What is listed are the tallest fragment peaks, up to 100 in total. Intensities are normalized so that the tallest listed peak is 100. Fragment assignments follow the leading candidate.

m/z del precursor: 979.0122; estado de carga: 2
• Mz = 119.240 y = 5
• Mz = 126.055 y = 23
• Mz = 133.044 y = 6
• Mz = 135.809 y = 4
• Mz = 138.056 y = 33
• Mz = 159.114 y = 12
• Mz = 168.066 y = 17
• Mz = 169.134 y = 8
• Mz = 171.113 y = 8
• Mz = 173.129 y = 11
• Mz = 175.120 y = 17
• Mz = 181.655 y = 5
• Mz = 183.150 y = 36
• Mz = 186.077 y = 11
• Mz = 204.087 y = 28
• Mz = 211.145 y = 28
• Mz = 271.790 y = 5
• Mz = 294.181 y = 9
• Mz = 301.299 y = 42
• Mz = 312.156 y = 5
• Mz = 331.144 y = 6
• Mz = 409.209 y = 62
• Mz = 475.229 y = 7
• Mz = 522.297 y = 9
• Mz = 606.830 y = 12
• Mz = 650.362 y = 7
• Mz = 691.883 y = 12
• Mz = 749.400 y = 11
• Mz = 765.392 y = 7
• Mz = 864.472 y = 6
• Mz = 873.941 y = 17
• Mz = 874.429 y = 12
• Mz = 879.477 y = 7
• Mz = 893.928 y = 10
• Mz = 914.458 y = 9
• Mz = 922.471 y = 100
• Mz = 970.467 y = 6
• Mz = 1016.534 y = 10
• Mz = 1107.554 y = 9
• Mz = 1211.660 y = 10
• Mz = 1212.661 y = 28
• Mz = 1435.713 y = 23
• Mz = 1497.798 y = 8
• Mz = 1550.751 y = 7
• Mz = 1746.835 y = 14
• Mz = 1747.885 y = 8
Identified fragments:
y1 +R	175.120
y4 +QGN[Deamidated]	475.229
y7 +LYL	864.472
y9 +EN	1107.554
y12 +TNL	1435.713
y13 +N[Deamidated]	1550.751
y15^2 +PV	873.941
y16^2 +P	922.471
b2 +IP	211.145
b5 +PVN[Deamidated]	522.297
a2	183.150
internal PPV	294.181
internal PVN[Deamidated]	312.156
internal PPVN[Deamidated]	409.209
Best candidate: IPPVN[Deamidated]TNLENLYLQGN[Deamidated]R
Certainty: 80%
Other candidates: IPPVN[Deamidated]TNLENLYLQ[Deamidated]GNR, probability 20%
Too few site-determining ions to place the modification firmly.
Species: Homo sapiens
Neutral mass: 1956.010 Da

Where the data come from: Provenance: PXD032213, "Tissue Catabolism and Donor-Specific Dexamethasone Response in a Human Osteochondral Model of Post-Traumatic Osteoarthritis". The sample was taken from Homo sapiens. Sample conditions: material: articular cartilage; clinical group: normal (Collins grade 0-1); treatment: no treatment; time: 21 days culture; medium: low-glucose phenol red-free DMEM. The protein sample was treated with trypsin for digestion. Instrument: Q Exactive HF-X (fragmentation by HCD).